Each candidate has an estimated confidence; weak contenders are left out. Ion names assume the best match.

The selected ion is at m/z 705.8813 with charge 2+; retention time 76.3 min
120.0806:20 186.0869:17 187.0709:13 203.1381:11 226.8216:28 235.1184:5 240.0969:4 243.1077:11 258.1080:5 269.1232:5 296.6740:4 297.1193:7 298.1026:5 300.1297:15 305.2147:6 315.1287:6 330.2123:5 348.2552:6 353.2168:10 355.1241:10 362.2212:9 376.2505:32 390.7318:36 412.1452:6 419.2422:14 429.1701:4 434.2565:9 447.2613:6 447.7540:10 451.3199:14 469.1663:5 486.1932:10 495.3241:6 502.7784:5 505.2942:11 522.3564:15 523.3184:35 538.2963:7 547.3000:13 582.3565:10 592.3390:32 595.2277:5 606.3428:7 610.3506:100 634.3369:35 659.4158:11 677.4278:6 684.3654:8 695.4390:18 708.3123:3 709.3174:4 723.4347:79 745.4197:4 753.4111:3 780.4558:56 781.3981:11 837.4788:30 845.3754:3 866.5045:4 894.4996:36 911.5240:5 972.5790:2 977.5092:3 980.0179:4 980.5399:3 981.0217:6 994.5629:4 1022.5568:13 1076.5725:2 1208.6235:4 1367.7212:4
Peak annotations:
120.08,F immonium
186.09,int GQ
187.07,int AD
203.14,y2
243.11,int GGQ
258.11,int ADA
300.13,int GGGQ
305.21,whole tag
315.13,int QAD
348.26,a1
376.25,b1
495.32,a2
523.32,b2
582.36,a3
592.34,b3-H2O
610.35,b3
695.44,a4
723.43,b4
780.46,b5
837.48,b6
866.50,a7
894.50,b7
994.56,a8
1022.56,b8
1076.57,b9-NH3
1208.62,b10
Proposed peptide: [TMTpro]-AFSIGGGQADAL
Match probability: 0.99
Modifications: a TMTpro tag on the N-terminus
Molecular formula: C56[13C]7H100N14[15N]2O20
Theoretical neutral mass: 1409.7475 Da
Precursor mass error: +0.4 ppm
Explained intensity: 60%
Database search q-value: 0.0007
Observed mass: 1409.748 Da
Termini: one end was not made by the enzyme
Residues whose order the peaks leave open: A9-D10, A11-L12

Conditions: Digestion: trypsin. Instrument: Orbitrap Fusion Lumos.